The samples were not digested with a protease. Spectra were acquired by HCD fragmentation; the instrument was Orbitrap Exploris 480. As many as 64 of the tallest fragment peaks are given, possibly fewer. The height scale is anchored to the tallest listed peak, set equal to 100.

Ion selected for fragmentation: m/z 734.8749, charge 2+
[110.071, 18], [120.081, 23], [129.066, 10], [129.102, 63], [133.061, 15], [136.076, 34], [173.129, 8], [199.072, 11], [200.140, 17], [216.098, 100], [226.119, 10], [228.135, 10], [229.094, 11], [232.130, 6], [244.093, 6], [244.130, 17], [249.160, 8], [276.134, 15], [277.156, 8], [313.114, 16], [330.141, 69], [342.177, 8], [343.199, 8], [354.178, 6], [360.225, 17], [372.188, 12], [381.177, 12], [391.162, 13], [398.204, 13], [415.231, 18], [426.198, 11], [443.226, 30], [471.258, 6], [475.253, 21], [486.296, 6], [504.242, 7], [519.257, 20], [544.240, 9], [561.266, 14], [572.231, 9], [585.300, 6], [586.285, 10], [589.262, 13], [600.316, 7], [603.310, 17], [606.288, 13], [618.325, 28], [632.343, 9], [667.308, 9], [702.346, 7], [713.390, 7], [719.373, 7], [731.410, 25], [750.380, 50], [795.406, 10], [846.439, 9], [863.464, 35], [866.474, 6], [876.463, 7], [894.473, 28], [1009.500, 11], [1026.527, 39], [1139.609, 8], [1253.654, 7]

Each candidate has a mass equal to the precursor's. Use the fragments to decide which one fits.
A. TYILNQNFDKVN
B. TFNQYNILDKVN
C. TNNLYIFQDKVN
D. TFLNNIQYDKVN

Option: C; peptide: TNNLYIFQDKVN.

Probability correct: 99%
Marked peaks: y1+ at 133.061; y2+ at 232.130; y3+ at 360.225; y4+ at 475.253; y5+ at 603.310; y6+ at 750.380; y7+ at 863.464; y8+ at 1026.527; y9+ at 1139.609; y10+ at 1253.654; b2+ at 216.098; b3+ at 330.141; b4+ at 443.226; b5+ at 606.288; b6+ at 719.373; y3-NH3+ at 343.199; y5-H2O+ at 585.300; y5-NH3+ at 586.285; y7-NH3+ at 846.439; y8-NH3+ at 1009.500; y10-H2O++ at 618.325; b2-NH3+ at 199.072; b3-NH3+ at 313.114; b4-NH3+ at 426.198; b5-NH3+ at 589.262; b6-NH3+ at 702.346; a4+ at 415.231; int. NL-CO at 200.140; int. NL at 228.135; int. NN at 229.094; int. QD at 244.093; int. DK at 244.130; int. LY-CO at 249.160; int. FQ at 276.134; int. LY at 277.156; int. NNL at 342.177; int. QDK at 372.188; int. FQD at 391.162; int. QDKV at 471.258; int. FQDK at 519.257; F immonium at 120.081; Y immonium at 136.076